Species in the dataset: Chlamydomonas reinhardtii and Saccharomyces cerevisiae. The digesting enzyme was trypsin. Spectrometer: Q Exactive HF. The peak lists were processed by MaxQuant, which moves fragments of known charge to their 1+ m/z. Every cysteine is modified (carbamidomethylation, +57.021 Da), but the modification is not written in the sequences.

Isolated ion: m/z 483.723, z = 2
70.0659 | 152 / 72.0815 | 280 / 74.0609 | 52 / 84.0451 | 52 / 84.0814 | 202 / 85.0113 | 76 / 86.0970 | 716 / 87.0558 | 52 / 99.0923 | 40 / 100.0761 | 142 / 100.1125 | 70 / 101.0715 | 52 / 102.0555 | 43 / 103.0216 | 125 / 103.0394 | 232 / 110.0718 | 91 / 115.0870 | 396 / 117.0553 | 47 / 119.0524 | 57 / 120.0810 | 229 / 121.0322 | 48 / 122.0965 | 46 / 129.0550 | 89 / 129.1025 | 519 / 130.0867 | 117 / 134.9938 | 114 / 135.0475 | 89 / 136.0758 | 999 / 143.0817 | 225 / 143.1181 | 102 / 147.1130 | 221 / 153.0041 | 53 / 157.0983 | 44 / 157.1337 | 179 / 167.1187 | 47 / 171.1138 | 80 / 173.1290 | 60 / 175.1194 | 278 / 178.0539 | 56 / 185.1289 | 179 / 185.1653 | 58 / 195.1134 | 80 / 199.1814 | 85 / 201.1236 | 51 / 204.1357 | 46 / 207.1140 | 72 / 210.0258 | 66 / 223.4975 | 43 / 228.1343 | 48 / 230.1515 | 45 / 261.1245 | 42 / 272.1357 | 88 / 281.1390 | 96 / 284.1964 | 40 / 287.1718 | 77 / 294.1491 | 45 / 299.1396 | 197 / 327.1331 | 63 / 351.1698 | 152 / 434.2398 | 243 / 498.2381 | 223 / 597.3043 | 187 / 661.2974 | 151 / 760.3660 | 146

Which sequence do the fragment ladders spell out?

Converting the precursor at m/z 483.723 (2+) to neutral mass gives 965.431 Da.

Start at 19.018 (water plus a proton) and follow the y series from the C-terminus:
y1 147.1130: +128.0952 = K
y2 294.1491: +147.0361 = M(+15.99)
y3 351.1698: +57.0207 = G
y4 498.2381: +147.0683 = F
y5 661.2974: +163.0593 = Y
Delta (MH+ - last y): 305.14 = residues left unassigned

That gives <305.14>YFGM[Oxidation]K; these steps do not settle the rest.

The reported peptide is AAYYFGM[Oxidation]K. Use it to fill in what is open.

Gap 305.14 -> AAY (305.138)
Whole peptide: calculated 965.432 Da, measured 965.431.

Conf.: 99%
Labelled peaks: [(147.1130, "y1 +K"), (294.1491, "y2 +M[Oxidation]"), (351.1698, "y3 +G"), (498.2381, "y4 +F"), (661.2974, "y5 +Y"), (143.0817, "b2 +AA"), (129.1025, "y1-H2O"), (130.0867, "y1-NH3"), (230.1515, "y2-CH4SO"), (287.1718, "y3-CH4SO"), (434.2398, "y4-CH4SO"), (597.3043, "y5-CH4SO"), (760.3660, "y6-CH4SO"), (115.0870, "a2"), (84.0814, "imm. K-NH3"), (120.0810, "imm. F"), (136.0758, "imm. Y")]